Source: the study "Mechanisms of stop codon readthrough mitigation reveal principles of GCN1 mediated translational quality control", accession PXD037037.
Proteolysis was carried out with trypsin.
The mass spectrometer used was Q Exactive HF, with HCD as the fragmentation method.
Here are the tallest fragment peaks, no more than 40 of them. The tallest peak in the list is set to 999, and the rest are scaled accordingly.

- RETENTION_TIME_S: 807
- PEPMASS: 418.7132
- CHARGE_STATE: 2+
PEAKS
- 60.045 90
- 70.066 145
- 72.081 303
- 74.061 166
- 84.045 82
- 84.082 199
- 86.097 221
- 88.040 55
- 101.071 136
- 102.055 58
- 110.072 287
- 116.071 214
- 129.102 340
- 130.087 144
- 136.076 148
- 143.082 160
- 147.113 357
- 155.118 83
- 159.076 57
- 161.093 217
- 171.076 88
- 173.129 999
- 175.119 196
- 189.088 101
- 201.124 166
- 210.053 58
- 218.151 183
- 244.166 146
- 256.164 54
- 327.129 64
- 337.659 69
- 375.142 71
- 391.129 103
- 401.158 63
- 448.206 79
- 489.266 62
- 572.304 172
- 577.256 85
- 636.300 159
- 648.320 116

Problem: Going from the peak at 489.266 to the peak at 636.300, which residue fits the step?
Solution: Gap: 147.034 | Match: methionine (M) with oxidation | Residue mass: 147.035

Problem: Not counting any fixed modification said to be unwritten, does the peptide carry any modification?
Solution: Yes. What should be reported: oxidation on M3.

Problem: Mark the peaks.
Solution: 147.113 y1 | 489.266 y4 | 636.300 y5 | 201.124 b2 | 129.102 y1-H2O | 130.087 y1-NH3 | 572.304 y5-CH4SO | 74.061 a1 | 173.129 a2 | 391.129 M[Oxidation]DQ internal | 72.081 immonium V | 84.045 immonium Q-NH3 | 84.082 immonium K-NH3 | 88.040 immonium D | 101.071 immonium Q

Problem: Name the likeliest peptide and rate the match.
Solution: TVM[Oxidation]DQVK
Est. probability: 98%